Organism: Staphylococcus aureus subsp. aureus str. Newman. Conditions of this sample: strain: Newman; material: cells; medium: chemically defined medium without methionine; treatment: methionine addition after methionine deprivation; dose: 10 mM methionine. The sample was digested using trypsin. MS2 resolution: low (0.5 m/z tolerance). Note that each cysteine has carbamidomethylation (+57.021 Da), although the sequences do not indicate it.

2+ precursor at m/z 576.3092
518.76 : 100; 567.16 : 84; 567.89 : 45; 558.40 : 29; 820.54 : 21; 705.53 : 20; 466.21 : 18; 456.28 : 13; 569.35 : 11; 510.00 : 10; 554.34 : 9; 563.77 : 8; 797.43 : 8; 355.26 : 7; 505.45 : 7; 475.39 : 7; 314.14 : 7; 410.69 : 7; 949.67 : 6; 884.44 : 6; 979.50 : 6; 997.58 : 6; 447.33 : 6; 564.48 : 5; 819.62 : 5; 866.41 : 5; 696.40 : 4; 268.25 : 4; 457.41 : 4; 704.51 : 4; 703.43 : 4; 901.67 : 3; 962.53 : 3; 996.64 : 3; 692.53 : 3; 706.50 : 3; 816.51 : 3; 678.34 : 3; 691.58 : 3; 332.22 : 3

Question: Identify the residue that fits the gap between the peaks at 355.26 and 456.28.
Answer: gap=101.02; residue=threonine (T); residue mass=101.05

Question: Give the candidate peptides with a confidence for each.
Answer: DSEDK(+8.01)LTSIK(+8.01)
Match probability: 99%

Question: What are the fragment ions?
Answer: 518.76 y9++, 567.16 precursor-H2O++, 820.54 y7, 705.53 y6, 466.21 y8-H2O++, 456.28 y4, 569.35 y5, 510.00 y9-H2O++, 797.43 b7, 355.26 y3, 475.39 y8++, 314.14 b3-H2O, 949.67 y8, 884.44 b8, 979.50 b9-H2O, 997.58 b9, 866.41 b8-H2O, 696.40 b6, 268.25 y2, 457.41 y4 isotope, 706.50 y6 isotope, 678.34 b6-H2O, 332.22 b3

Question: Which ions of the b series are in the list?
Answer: b3, b6, b7, b8 and b9.

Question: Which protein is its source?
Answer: Polyribonucleotide nucleotidyltransferase (NWMN_0470, A0A0H3K746), residues 110 to 119.

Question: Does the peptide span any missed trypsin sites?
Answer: None were missed.